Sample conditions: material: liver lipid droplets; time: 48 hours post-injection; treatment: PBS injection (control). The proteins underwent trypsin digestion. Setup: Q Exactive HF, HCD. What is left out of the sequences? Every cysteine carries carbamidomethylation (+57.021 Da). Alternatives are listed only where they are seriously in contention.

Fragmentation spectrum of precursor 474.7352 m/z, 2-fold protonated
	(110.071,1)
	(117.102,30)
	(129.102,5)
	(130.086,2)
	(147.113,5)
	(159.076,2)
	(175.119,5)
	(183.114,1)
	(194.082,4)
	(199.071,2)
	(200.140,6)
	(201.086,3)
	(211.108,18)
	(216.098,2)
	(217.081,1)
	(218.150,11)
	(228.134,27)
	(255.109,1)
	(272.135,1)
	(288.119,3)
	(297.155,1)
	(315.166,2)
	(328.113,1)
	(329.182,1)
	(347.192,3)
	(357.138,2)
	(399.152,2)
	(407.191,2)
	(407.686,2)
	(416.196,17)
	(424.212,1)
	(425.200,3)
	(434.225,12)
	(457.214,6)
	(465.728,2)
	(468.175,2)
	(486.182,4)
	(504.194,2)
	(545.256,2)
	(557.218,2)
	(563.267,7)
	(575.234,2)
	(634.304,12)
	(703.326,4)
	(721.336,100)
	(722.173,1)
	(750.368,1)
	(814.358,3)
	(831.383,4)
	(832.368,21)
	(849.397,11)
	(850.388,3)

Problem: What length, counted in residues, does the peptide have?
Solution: Its length is 9 residues.

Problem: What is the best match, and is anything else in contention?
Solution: VQSAESEAK
Probability: 99%
Lower-ranked matches: nothing close

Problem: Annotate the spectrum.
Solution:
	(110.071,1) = ?
	(117.102,30) = ?
	(129.102,5) = y1-H2O+
	(130.086,2) = y1-NH3+
	(147.113,5) = y1+
	(159.076,2) = int(SA)
	(175.119,5) = ?
	(183.114,1) = ?
	(194.082,4) = ?
	(199.071,2) = int(ES-H2O)
	(200.140,6) = a2+
	(201.086,3) = int(AE)
	(211.108,18) = b2-NH3+
	(216.098,2) = int(QS)
	(217.081,1) = int(ES)
	(218.150,11) = y2+
	(228.134,27) = b2+
	(255.109,1) = ?
	(272.135,1) = ?
	(288.119,3) = int(SAE)
	(297.155,1) = b3-H2O+
	(315.166,2) = b3+
	(328.113,1) = ?
	(329.182,1) = y3-H2O+
	(347.192,3) = y3+
	(357.138,2) = ?
	(399.152,2) = ?
	(407.191,2) = ?
	(407.686,2) = ?
	(416.196,17) = y8-H2O++
	(424.212,1) = ?
	(425.200,3) = y8++
	(434.225,12) = y4+
	(457.214,6) = ?
	(465.728,2) = precursor-H2O++
	(468.175,2) = ?
	(486.182,4) = ?
	(504.194,2) = ?
	(545.256,2) = y5-H2O+
	(557.218,2) = ?
	(563.267,7) = y5+
	(575.234,2) = ?
	(634.304,12) = y6+
	(703.326,4) = y7-H2O+
	(721.336,100) = y7+
	(722.173,1) = ?
	(750.368,1) = ?
	(814.358,3) = ?
	(831.383,4) = y8-H2O+
	(832.368,21) = y8-NH3+
	(849.397,11) = y8+
	(850.388,3) = ?

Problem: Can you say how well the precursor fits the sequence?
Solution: The theoretical value, m/z 474.7353, yields a relative error of -0.2 ppm.

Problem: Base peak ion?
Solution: It is y7+ at m/z 721.336: the last 7 residues (SAESEAK), charge 1+.